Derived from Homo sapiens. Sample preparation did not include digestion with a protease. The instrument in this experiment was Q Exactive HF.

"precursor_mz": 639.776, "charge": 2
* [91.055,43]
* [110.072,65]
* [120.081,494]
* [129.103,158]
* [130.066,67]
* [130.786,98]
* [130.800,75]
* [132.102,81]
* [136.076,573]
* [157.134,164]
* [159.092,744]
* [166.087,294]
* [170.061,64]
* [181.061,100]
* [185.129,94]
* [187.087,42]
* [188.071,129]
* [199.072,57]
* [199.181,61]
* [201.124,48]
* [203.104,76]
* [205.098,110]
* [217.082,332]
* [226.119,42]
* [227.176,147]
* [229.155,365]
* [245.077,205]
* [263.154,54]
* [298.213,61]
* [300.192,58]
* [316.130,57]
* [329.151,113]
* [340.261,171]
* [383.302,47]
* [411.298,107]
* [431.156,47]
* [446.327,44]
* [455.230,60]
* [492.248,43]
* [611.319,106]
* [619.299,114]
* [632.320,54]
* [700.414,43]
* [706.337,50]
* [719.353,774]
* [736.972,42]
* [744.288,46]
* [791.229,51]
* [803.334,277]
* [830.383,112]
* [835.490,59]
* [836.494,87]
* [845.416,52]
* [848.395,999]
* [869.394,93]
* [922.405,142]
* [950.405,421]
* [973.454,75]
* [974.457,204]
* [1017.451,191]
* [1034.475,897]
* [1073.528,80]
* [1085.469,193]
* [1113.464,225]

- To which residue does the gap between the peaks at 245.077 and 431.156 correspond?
  That is a gap of 186.079, so it matches tryptophan (W) (residue mass 186.079).

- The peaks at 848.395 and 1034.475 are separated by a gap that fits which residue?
  Observed difference: 186.080. Matching residue: tryptophan (W). Residue mass: 186.079.

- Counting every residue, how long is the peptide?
  Residues: 9.

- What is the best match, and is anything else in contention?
  #1 DEWESRFYF [firm]

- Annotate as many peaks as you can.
  120.081,Imm-F
136.076,Imm-Y
159.092,Imm-W
166.087,y1
217.082,a2
245.077,b2
316.130,internal EW
329.151,y2
431.156,b3
632.320,y4
719.353,y5
803.334,b6
830.383,y6-H2O
848.395,y6
922.405,a7
950.405,b7
1017.451,y7-NH3
1034.475,y7
1085.469,a8
1113.464,b8

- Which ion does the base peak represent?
  m/z 848.395 is due to y6, that is, the last 6 residues (ESRFYF), charge 1+.

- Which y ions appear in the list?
  y1, y2, y4, y5, y6 and y7.